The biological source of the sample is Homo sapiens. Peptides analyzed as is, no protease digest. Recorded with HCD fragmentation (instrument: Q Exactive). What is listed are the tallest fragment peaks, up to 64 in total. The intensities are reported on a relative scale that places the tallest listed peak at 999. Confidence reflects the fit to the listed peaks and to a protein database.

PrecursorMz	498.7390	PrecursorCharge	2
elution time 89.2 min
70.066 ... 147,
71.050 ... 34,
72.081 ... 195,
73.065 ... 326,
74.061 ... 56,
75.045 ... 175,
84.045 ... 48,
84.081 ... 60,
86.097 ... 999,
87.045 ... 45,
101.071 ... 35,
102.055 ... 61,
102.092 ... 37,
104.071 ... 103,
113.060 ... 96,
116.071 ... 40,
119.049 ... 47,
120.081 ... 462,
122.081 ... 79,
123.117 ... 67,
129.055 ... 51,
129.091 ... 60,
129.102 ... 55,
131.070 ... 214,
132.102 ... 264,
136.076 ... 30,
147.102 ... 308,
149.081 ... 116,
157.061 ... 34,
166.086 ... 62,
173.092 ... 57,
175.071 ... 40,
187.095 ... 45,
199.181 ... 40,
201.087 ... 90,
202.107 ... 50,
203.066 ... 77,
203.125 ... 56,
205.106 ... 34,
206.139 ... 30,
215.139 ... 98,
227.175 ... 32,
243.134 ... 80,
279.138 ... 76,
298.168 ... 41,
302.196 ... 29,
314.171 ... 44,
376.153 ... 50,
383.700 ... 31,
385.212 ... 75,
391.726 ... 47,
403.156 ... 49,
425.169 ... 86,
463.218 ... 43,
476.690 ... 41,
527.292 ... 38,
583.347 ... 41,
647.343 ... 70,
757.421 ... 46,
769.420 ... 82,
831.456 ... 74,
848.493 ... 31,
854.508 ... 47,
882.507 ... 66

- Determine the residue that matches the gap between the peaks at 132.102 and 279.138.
  The interval measures 147.036 and matches methionine (M) with oxidation, residue mass 147.035.

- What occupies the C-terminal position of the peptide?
  L/I, leucine or isoleucine.

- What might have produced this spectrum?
  SDFPLSAM[Oxidation]L (98%)

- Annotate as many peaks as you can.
  70.066 = Imm-P, 86.097 = Imm-L/I, 120.081 = Imm-F, 132.102 = y1, 175.071 = a2, 203.066 = b2, 215.139 = y2-CH4SO, 279.138 = y2, 583.347 = y6-CH4SO, 647.343 = y6

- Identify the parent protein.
  Mannose-1-phosphate guanylyltransferase regulatory subunit alpha (GMPPA, Q96IJ6), residues 119 to 127.